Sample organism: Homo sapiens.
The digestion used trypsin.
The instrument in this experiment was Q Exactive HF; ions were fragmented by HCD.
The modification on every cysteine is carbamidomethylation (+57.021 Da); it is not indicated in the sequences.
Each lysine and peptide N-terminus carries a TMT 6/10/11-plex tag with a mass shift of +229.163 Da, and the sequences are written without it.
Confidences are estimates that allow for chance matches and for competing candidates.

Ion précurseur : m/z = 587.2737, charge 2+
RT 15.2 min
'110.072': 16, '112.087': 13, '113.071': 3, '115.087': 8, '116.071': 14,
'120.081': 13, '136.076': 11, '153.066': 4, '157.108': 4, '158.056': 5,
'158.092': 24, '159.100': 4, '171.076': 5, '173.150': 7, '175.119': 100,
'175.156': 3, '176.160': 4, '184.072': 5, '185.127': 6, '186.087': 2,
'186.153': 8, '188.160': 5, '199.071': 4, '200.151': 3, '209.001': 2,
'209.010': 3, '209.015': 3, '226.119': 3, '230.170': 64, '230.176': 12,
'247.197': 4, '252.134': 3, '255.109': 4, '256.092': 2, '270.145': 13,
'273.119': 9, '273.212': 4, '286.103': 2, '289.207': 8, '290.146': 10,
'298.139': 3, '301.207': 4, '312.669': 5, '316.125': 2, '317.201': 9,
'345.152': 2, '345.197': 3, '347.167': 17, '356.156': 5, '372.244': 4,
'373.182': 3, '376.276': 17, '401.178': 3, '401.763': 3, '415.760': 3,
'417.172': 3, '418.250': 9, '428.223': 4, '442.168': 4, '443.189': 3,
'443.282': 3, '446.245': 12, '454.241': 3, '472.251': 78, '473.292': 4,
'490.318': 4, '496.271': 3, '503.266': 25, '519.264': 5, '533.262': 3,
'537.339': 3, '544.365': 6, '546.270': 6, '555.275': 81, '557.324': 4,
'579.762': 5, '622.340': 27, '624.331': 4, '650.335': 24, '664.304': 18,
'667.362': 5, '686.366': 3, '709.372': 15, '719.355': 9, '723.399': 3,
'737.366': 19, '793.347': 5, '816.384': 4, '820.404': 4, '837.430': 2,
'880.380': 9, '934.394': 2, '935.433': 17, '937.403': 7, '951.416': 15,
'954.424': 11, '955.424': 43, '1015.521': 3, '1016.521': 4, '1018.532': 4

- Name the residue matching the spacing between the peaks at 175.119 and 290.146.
  Taking the difference yields 115.027, in agreement with aspartate (D), residue mass 115.027.

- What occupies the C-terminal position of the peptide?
  It is arginine (R).

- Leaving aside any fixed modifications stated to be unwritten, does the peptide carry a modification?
  Yes, it is modified: oxidation on M6.

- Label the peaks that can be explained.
  y1 +R 175.119, y2 +D 290.146, b1 +S 317.201, b2 +E 446.245, b3 +G 503.266, b4 +F 650.335, b5 +S 737.366, y1-H2O 157.108, y1-NH3 158.092, y2-NH3 273.119, y3-CH4SO 373.182, y6-CH4SO 664.304, y7-CH4SO 793.347, b5-H2O 719.355, b6-CH4SO 820.404, b7-CH4SO 935.433, a1 289.207, a2 418.250, a4 622.340, a5 709.372, p-CH4SO++ 555.275, R-NH3 immonium 112.087, F immonium 120.081, cleaved tag 230.170

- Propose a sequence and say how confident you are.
  SEGFSM[+15.9949]DR
Confidence: 0.99

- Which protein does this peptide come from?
  Hepatoma-derived growth factor-related protein 2 (HDGFL2, Q7Z4V5), residues 454 to 461.

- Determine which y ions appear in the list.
  y1 and y2.

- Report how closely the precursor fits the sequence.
  The calculated m/z is 587.2740, so the error is -0.5 ppm.

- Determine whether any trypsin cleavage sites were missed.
  None were missed.